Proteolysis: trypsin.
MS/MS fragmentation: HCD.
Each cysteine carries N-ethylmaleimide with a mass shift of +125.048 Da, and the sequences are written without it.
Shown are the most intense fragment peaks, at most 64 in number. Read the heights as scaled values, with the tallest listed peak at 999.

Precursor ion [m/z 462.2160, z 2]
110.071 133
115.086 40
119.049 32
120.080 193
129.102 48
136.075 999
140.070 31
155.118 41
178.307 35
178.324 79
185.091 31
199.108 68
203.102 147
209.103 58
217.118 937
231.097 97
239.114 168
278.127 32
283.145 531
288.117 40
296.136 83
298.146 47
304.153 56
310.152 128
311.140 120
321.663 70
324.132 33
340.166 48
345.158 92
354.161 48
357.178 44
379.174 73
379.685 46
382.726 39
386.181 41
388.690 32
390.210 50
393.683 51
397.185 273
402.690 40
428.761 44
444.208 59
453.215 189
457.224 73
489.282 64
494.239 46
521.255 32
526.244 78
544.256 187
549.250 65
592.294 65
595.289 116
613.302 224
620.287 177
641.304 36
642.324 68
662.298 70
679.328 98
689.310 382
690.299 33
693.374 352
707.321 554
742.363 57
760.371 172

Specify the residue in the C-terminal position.
Threonine, i.e. T.

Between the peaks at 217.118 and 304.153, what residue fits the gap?
The observed gap, 87.035, agrees with the residue mass of serine (S), 87.032.

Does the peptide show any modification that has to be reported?
No modification to report.

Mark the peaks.
y2 +PT = 217.118 | y3 +S = 304.153 | y6 +THA = 613.302 | y7 +F = 760.371 | b2 +YF = 311.140 | b4 +TH = 549.250 | b5 +A = 620.287 | b6 +S = 707.321 | b6²⁺ = 354.161 | b7²⁺ +P = 402.690 | y2-H2O = 199.108 | y4-H2O = 357.178 | y5-H2O = 494.239 | y6-H2O = 595.289 | y6-H2O²⁺ = 298.146 | y7-H2O = 742.363 | b6-H2O = 689.310 | b6-H2O²⁺ = 345.158 | b7-H2O²⁺ = 393.683 | a2 = 283.145 | a4 = 521.255 | a5 = 592.294 | a6 = 679.328 | precursor-H2O²⁺ = 453.215 | int TH = 239.114 | int HAS-H2O = 278.127 | int HAS = 296.136 | int THA = 310.152 | int THAS = 397.185 | int FTHA = 457.224 | imm. H = 110.071 | imm. F = 120.080 | imm. Y = 136.075

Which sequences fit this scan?
YFTHASPT
Estimated confidence: 99%
Alternative assignments: nothing close

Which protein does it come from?
Ribonucleoside-diphosphate reductase (B0I71DRAFT_135147, A0A1D8NQQ7, Yarrowia lipolytica), residues 200 to 207 (other genes whose proteins hold it: 4).